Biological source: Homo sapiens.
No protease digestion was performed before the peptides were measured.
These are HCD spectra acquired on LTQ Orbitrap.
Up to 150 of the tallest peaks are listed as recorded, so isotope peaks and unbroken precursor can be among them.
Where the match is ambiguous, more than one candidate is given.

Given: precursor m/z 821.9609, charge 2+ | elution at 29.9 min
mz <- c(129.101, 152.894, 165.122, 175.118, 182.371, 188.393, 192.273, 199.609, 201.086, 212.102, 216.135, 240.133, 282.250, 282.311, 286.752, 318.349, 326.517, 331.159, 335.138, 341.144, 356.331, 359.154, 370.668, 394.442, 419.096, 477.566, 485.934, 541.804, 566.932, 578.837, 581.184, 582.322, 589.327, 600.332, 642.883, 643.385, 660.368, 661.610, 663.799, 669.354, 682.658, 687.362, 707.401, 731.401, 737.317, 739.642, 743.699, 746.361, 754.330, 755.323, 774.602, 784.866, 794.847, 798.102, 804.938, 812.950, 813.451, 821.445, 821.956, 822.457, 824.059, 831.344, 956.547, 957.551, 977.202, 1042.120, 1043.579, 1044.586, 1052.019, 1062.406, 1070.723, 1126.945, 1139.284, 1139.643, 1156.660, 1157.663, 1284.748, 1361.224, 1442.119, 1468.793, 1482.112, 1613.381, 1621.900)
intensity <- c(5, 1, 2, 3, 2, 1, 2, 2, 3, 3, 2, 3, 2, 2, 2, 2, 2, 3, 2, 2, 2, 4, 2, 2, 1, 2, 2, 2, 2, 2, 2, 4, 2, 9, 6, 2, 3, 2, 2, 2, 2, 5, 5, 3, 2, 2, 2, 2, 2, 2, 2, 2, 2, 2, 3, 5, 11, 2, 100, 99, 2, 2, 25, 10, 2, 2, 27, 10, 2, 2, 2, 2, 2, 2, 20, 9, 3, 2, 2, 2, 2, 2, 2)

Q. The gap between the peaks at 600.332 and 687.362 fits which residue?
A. Peak-to-peak difference 87.030; matches serine (S), residue mass 87.032.

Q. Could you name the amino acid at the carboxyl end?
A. That is arginine (R).

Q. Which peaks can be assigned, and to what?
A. 175.118 -> y1+ | 589.327 -> y5+ | 660.368 -> y6+ | 731.401 -> y7+ | 956.547 -> y9+ | 1043.579 -> y10+ | 1156.660 -> y11+ | 578.837 -> y11++ | 1284.748 -> y12+ | 642.883 -> y12++ | 707.401 -> y13++ | 359.154 -> b4+ | 600.332 -> b6+ | 687.362 -> b7+ | 1468.793 -> b15+ | 1139.643 -> y11-NH3+ | 212.102 -> b3-H2O+ | 341.144 -> b4-H2O+ | 582.322 -> b6-H2O+ | 669.354 -> b7-H2O+ | 331.159 -> a4+ | 812.950 -> precursor-H2O++ | 821.956 -> precursor++ | 201.086 -> internal-AE | 643.385 -> y12++ iso1 | 822.457 -> precursor++ iso1 | 957.551 -> y9+ iso1 | 1044.586 -> y10+ iso1 | 1157.663 -> y11+ iso1

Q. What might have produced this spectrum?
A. GTAEKLSPKAATLAER
Match confidence: 99%

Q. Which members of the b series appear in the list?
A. b4, b6, b7 and b15.